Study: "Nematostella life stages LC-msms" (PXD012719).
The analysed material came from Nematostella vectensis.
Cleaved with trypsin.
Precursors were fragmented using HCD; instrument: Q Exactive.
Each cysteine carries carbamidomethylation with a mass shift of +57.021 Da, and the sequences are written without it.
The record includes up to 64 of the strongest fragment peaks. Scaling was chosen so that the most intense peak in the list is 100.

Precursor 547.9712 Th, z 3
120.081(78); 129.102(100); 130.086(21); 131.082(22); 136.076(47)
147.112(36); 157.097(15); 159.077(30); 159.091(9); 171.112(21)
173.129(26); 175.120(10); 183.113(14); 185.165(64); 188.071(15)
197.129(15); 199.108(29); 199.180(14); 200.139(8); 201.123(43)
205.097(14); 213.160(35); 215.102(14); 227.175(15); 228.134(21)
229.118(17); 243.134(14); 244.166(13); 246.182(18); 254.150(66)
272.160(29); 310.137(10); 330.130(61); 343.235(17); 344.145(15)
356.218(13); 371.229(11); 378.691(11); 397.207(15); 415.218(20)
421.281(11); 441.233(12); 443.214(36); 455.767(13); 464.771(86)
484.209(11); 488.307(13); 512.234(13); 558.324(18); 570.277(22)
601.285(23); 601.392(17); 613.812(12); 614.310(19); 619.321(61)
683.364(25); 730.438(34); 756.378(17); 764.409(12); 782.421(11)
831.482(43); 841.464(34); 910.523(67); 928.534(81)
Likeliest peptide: ASLVDDIPTELELVK (almost certain)
Precursor error: +2.7 ppm; Explained intensity: 55%; From protein: Eukaryotic translation initiation factor 3 subunit M (v1g192238, A7SPX9); Protein's organism: Nematostella vectensis; Neutral mass: 1640.892 Da; Order taken from the database: A1-S2, E12-L13
What each peak is:
| m/z | ion |
|---|---|
| 147.112 | y1 +K |
| 246.182 | y2 +V |
| 488.307 | y4 +EL |
| 601.392 | y5 +L |
| 730.438 | y6 +E |
| 831.482 | y7 +T |
| 928.534 | y8 +P |
| 464.771 | y8++ |
| 159.077 | b2 +AS |
| 272.160 | b3 +L |
| 371.229 | b4 +V |
| 601.285 | b6 +DD |
| 129.102 | y1-H2O |
| 130.086 | y1-NH3 |
| 910.523 | y8-H2O |
| 455.767 | y8-H2O++ |
| 254.150 | b3-H2O |
| 131.082 | a2 |
| 244.166 | a3 |
| 343.235 | a4 |
| 330.130 | internal-VDD |
| 344.145 | internal-DDI |
| 356.218 | internal-LEL |
| 415.218 | internal-SLVD |
| 441.233 | internal-IPTE |
| 443.214 | internal-LVDD |
| 570.277 | internal-PTELE |
| 683.364 | internal-PTELEL |